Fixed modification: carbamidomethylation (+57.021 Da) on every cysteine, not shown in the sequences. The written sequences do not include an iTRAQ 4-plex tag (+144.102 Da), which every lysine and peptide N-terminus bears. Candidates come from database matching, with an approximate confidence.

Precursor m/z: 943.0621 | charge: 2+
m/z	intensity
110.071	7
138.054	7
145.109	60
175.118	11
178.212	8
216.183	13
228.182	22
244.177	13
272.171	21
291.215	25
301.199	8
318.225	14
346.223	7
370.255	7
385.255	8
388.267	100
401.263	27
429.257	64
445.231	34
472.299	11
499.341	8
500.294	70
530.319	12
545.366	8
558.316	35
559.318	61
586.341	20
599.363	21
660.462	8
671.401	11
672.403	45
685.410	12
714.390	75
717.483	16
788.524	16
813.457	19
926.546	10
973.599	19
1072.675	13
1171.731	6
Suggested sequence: VGQAVDVVGQAGKPK - 99%
Molecular formula: C75[13C]9H145N22[15N]3O23 | Monoisotopic mass: 1884.1158 Da | From protein: 26S proteasome non-ATPase regulatory subunit 2 (Psmd2, Q8VDM4) | Residues: 846-860 | Taxon: Mus musculus | Residues the ladder does not order: G9-Q10
Peak identities: cleaved tag at 145.109, a1 at 216.183, b1 at 244.177, y1 at 291.215, b2 at 301.199, y2-18 at 370.255, y2 at 388.267, a3 at 401.263, b3 at 429.257, a4 at 472.299, b4 at 500.294, b5 at 599.363, y3 at 660.462, b6 at 714.390, y4 at 717.483, y5 at 788.524, b7 at 813.457, y7 at 973.599, y8 at 1072.675, y9 at 1171.731

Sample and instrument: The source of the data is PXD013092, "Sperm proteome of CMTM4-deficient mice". The sample under study is from Mus musculus. Recorded for this sample: material: sperm; itraq mix: Cmtm4 knockout and wild type. Digestion protease: trypsin. MS used: Q Exactive.